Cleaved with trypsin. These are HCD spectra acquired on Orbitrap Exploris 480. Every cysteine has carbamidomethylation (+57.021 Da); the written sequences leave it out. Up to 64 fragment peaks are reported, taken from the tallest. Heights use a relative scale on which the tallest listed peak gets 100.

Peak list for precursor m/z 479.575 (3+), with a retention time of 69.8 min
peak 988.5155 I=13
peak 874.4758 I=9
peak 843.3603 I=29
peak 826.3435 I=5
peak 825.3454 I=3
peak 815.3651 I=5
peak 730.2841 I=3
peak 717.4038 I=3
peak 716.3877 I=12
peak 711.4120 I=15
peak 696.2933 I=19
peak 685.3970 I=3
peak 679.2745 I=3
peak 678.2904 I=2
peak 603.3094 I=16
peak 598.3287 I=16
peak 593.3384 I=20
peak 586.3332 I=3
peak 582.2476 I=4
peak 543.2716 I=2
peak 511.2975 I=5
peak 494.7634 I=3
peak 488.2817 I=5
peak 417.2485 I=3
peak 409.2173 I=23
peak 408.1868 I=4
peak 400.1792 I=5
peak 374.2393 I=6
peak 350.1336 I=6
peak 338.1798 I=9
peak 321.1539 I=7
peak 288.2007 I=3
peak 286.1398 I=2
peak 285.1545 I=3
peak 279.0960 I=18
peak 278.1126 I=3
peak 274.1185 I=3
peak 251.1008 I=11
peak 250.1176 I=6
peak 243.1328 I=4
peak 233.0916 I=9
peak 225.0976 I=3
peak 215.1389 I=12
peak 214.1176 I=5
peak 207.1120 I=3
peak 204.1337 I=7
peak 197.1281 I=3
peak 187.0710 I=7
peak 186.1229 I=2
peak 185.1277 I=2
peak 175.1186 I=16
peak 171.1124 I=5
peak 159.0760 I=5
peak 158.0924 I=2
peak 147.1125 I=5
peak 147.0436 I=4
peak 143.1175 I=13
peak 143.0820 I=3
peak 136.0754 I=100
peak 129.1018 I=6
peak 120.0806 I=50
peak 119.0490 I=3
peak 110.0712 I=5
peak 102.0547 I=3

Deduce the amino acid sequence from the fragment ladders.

Charge 3+ and m/z 479.575 put the neutral mass of the precursor at 1435.703 Da.

Take water plus a proton (19.018) as the start and read the y series from the C-terminus:
y1 147.1125: +128.0947 = K
y2 204.1337: +57.0212 = G
y4 374.2393: +170.1056 = a gap that may be A + V, or G + L/I (this step gives no order)
y5 511.2975: +137.0582 = H
y6 598.3287: +87.0312 = S
y7 711.4120: +113.0833 = L/I
y8 874.4758: +163.0638 = Y
y9 988.5155: +114.0397 = N
Gap from the last y ion to MH+: 448.19 = an open gap

Take a proton (1.007) as the start and read the b series from the N-terminus:
b2 279.0960: +278.0887 = a gap that may be D + Y, or M + M(+15.99) (this step gives no order)
b3 350.1336: +71.0376 = A

Given the precursor mass, the b ion at 350.1336 and the y ion at 988.5155 break bonds that are 99.07 apart: V

Partial sequence: <278.0887>AVNYLSH<170.1056>GK. Mass does not tell L from I, so L stands for either.

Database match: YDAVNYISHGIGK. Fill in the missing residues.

Gap 278.0887 -> YD (278.090)
Gap 170.1056 -> GI (170.106)
Peptide mass: 1435.710 Da (calculated).

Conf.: near certain, 99%
Peak annotations:
- 147.1125: y1
- 204.1337: y2
- 374.2393: y4
- 511.2975: y5
- 598.3287: y6
- 711.4120: y7
- 874.4758: y8
- 988.5155: y9
- 494.7634: y9^2+
- 279.0960: b2
- 350.1336: b3
- 129.1018: y1-H2O
- 186.1229: y2-H2O
- 251.1008: a2
- 285.1545: int(AVN)
- 286.1398: int(DAV)
- 338.1798: int(ISH)
- 400.1792: int(DAVN)
- 110.0712: imm(H)
- 136.0754: imm(Y)